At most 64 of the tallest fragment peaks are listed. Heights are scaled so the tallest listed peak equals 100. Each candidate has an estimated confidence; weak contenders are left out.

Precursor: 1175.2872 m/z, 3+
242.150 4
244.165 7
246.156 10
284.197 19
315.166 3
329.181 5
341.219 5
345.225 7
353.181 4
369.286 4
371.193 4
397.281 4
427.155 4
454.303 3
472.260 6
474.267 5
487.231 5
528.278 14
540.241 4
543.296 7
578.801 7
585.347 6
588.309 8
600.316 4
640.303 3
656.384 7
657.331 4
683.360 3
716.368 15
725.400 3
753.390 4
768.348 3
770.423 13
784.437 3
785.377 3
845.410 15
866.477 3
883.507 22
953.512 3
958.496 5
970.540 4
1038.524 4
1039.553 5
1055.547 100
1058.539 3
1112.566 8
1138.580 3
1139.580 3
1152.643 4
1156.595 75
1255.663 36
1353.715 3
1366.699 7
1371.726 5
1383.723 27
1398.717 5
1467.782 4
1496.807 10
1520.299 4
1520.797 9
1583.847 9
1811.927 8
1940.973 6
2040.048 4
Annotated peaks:
242.150	internal-LQ
246.156	y2
284.197	b3
315.166	internal-NIS
329.181	internal-SLQ
341.219	internal-LQV
345.225	y3
353.181	internal-LEQ-H2O
369.286	a4
371.193	internal-LEQ
397.281	b4
454.303	b5
474.267	y4
528.278	y9^2
578.801	y10^2
585.347	b6
588.309	y5
656.384	b7
683.360	y12-H2O^2
716.368	y6
753.390	b8-NH3
770.423	b8
845.410	y7
866.477	b9-NH3
883.507	b9
953.512	b10-NH3
958.496	y8
970.540	b10
1038.524	y9-NH3
1039.553	b11-H2O
1055.547	y9
1138.580	y10-H2O
1139.580	y10-H2O isotope
1152.643	b12-H2O
1156.595	y10
1255.663	y11
1353.715	b14-H2O
1366.699	y12-NH3
1371.726	b14
1383.723	y12
1467.782	b15-NH3
1496.807	y13
1583.847	y14
1811.927	y17
2040.048	y19
Matches:
- VAIIGMANISSLNSIVEGGNSLQVTPLEQNEVAR [very high]
Modified residues: none
Monoisotopic mass: 3522.8352 Da
Intensity explained: 85%
Bonds covered: 24 of 33
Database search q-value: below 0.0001
Neutral mass: 3522.840 Da

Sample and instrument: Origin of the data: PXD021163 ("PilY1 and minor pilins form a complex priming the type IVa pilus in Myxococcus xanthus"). Sample: Myxococcus xanthus DK 1622. Experimental condition: strain: DK1622 derivative. enzyme=trypsin. The instrument was Q Exactive.